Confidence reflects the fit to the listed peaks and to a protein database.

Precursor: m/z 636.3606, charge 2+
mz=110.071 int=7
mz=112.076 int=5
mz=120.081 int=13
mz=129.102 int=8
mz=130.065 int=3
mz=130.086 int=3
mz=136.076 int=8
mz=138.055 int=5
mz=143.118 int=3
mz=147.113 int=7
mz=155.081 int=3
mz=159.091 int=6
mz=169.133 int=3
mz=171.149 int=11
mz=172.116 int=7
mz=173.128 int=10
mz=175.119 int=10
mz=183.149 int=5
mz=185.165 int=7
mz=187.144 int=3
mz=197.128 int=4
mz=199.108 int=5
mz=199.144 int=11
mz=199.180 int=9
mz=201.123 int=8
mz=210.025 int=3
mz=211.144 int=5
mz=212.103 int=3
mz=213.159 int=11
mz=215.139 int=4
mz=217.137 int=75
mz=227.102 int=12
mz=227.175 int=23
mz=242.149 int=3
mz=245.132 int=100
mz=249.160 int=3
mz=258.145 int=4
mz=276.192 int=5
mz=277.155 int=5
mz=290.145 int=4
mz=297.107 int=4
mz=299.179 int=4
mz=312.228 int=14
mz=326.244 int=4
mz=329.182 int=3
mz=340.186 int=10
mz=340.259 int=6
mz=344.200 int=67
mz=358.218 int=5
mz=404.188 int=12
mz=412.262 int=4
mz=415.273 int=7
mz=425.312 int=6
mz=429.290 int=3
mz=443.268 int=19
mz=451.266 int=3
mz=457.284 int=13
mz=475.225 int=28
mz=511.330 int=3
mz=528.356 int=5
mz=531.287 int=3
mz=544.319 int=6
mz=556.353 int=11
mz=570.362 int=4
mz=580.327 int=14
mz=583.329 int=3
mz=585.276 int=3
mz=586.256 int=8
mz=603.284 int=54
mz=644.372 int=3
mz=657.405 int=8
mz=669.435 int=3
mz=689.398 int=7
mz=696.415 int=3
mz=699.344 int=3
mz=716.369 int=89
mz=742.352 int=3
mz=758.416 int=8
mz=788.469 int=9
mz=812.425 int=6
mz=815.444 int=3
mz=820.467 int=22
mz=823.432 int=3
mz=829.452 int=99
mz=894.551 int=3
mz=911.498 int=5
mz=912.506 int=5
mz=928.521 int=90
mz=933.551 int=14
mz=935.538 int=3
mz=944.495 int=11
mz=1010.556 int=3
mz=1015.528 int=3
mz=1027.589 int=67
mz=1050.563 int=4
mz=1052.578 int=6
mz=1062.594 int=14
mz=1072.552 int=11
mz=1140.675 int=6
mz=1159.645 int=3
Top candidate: MLVVLLQANRD, probability 99%
PTMs: none; Chemical formula: C55H98N16O16S; Calculated monoisotopic mass: 1270.7067 Da; Precursor error: -0.1 ppm; Intensity explained: 69%; Cleavages seen: 9 of 10; Protein's organism: Homo sapiens; Precursor neutral mass: 1270.707 Da; Order not fixed by the main ion series: R10-D11
Ion assignments: int. VV-28 171.15, int. LV-28 185.17, int. VV 199.14, int. LL-28 199.18, int. LV 213.16, a2 217.14, int. LL 227.18, int. LQ 242.15, b2 245.13, y2 290.15, int. LVV 312.23, int. VLL 326.24, b3 344.20, y3 404.19, a4 415.27, int. LVVL 425.31, b4 443.27, y4 475.23, a5 528.36, b5 556.35, y5-18 585.28, y5-17 586.26, y5 603.28, b6 669.44, y6-17 699.34, y6 716.37, y7-17 812.43, y7 829.45, y8-17 911.50, y8-17 M+1 912.51, y8 928.52, y9-17 1010.56, y9 1027.59, y10 1140.68

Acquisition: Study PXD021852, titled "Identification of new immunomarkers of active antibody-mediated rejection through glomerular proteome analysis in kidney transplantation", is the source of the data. This one is from Homo sapiens. Fifty glomerular sections laser-microdissected from FFPE biopsies; formalin cross-link reversal, short SDS-PAGE, in-gel trypsin digestion; nanoLC C18 50 cm, 55 min gradient, Orbitrap Fusion Lumos positive DDA HCD; Mascot search, label-free XIC quantification. The sample: material: laser-microdissected glomeruli from FFPE kidney allograft biopsy. The proteins underwent trypsin digestion. Instrument = Orbitrap Fusion Lumos.